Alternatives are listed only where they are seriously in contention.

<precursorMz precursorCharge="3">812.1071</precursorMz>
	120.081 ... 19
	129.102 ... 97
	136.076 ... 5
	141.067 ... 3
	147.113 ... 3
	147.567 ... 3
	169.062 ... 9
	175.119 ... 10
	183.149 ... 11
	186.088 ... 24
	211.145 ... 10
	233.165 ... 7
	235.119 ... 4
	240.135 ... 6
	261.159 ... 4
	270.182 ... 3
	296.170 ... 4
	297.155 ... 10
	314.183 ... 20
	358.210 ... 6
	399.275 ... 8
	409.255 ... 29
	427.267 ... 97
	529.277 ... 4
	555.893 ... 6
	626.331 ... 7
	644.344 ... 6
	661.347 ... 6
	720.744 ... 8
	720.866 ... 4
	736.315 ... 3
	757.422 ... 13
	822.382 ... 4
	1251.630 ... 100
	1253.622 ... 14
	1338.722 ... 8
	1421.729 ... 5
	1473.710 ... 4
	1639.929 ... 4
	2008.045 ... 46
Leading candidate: GQKIPLFSAAGLPHNEIAAQICR
Certainty: 90%
Error: +1.8 ppm
Matched intensity: 70%
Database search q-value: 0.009
Residues the ladder does not order: G1-Q2, P5-A10, G11-L12, P13-I17, A18-C22
Peak assignments:
y1 175.119
y6 661.347
y11 1251.630
y13 1421.729
y19 2008.045
b2 186.088
b3 314.183
b4 427.267
b2-NH3 169.062
b3-H2O 296.170
b3-NH3 297.155
b4-H2O 409.255
b15-H2O^2 757.422
a4 399.275
int IP-CO 183.149
int IP 211.145
int LF-CO 233.165
int PH 235.119
int LF 261.159
int PLF 358.210
imm(F) 120.081

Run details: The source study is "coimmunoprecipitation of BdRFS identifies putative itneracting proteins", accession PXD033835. The sample under study is from Brachypodium distachyon. Recorded for this sample: material: leaf; health: healthy; extract: co-immunoprecipitation eluate, in-gel trypsin digest. Proteolytic enzyme: trypsin. Instrument used: Q Exactive HF. Fragment m/z values are singly charged equivalents where a charge could be assigned, and as recorded otherwise.